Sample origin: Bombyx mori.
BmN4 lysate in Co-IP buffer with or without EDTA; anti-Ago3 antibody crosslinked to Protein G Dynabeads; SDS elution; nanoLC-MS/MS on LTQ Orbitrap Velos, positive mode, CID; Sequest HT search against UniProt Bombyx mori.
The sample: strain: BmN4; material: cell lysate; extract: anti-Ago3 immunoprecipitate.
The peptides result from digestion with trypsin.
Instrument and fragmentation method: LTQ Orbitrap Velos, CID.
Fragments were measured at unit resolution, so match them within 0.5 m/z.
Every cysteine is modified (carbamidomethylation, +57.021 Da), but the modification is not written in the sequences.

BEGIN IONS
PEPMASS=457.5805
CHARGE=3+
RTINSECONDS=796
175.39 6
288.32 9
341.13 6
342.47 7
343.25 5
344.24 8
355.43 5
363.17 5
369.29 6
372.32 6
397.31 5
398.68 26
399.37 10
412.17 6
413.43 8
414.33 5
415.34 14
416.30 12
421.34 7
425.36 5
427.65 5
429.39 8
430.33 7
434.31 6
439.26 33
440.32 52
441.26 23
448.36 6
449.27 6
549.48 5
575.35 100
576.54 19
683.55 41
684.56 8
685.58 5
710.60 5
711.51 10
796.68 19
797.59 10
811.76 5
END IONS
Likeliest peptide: NRDVVVIPGDMR [90%]
Modified residues: none; Chemical formula: C57H99N19O18S; Mass error: +4.4 ppm; Explained intensity: 48%; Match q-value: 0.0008; Measured neutral mass: 1369.720 Da
Matched peaks: y(1) (175.39) | y(2)-H2O or y(5)++ (288.32) | b(6)++ (342.47) | b(3)-NH3 (369.29) | b(7)++ (398.68) | y(3) (421.34) | y(5) (575.35) | y(5) M+1 (576.54) | b(6) (683.55) | b(6) M+1 (684.56) | b(7) (796.68) | b(7) M+1 (797.59)